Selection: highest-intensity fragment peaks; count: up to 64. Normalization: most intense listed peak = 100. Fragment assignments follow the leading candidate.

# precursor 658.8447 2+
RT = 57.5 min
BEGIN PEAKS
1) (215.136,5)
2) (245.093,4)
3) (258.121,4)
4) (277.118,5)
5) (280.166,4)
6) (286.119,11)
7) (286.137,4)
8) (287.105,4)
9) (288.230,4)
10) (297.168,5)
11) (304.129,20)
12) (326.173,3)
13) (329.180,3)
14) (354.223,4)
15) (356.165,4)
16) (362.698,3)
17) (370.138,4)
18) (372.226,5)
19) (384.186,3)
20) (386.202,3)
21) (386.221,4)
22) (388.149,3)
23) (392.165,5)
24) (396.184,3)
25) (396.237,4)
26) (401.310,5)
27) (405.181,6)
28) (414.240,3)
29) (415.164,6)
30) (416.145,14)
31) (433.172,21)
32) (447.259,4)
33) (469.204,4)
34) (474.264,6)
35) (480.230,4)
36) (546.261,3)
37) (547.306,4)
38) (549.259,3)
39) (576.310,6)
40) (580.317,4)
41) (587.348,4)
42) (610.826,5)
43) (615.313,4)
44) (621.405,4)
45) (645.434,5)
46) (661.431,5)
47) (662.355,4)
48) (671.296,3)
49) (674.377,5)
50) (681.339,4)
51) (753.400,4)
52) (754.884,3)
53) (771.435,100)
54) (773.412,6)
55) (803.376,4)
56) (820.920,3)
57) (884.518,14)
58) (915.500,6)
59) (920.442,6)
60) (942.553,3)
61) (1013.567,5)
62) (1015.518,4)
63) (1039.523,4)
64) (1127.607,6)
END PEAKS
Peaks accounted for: b2-H2O = 286.119 | b2-NH3 = 287.105 | b2 = 304.129 | y6-NH3++ = 329.180 | y3-NH3 = 386.202 | y7++ = 386.221 | a3 = 405.181 | b3-H2O = 415.164 | b3-NH3 = 416.145 | b3 = 433.172 | y4 = 474.264 | b4 = 546.261 | y5 = 587.348 | y6 = 674.377 | y7 = 771.435 | y8 = 884.518 | y9 = 1013.567 | y10 = 1127.607
Sequence: (+42.01)-FNELPSIAVER
Confidence: likely
Other candidates: none close

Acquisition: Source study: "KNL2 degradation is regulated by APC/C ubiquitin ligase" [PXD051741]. Material from Arabidopsis thaliana was analysed. Recorded for this sample: extract: IgG bead affinity purification, in-gel tryptic digest. The sample was digested using trypsin. Which instrument? maXis.